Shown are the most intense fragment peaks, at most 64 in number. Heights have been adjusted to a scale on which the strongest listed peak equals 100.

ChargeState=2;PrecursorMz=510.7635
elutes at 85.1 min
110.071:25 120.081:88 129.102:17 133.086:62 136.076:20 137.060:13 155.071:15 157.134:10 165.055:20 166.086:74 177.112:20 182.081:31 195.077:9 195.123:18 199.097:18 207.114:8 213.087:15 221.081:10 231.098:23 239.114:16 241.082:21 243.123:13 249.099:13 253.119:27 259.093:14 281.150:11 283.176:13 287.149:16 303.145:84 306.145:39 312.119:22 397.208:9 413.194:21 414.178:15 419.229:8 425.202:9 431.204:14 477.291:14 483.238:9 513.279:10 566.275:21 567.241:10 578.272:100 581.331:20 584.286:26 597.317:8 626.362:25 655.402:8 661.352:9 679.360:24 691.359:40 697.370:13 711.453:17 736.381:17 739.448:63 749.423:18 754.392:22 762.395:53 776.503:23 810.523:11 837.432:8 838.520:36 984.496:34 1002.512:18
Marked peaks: 110.071 -> imm(H); 120.081 -> imm(F); 166.086 -> y1+; 239.114 -> b2+; 306.145 -> y3-H2O+; 419.229 -> y4-H2O+; 483.238 -> b4+; 566.275 -> b5-H2O+; 584.286 -> b5+; 679.360 -> b6-H2O+; 697.370 -> b6+; 736.381 -> b7-H2O+; 754.392 -> b7+; 837.432 -> b8-H2O+
Interpretation: HTIMTIGTF
Conf.: 0.99
Other candidates: -
Mods: none | Elemental formula: C46H73N11O13S | Theoretical neutral mass: 1019.5110 Da | Error: +1.4 ppm | Matched intensity: 26% | Backbone bonds with an ion: 6 of 8 | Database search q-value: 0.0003 | Observed mass: 1019.512 Da | Stretches of unproven order: H1-T2, I3-M4
Another precursor seems to contribute: EEALFQHF, charge 2, m/z 510.74; its peaks: 259.093 -> b2+; 303.145 -> y2+; 431.204 -> y3+; 578.272 -> y4+; 691.359 -> y5+; 762.395 -> y6+

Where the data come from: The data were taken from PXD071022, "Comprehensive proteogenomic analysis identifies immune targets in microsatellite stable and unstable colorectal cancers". The sample originates from Homo sapiens. Recorded for this sample: material: primary tumor tissue (large intestine); clinical group: colorectal adenocarcinoma; extract: HLA class I peptides (W6/32 immunoprecipitation). Peptides analyzed as is, no protease digest. Data acquired on Orbitrap Ascend.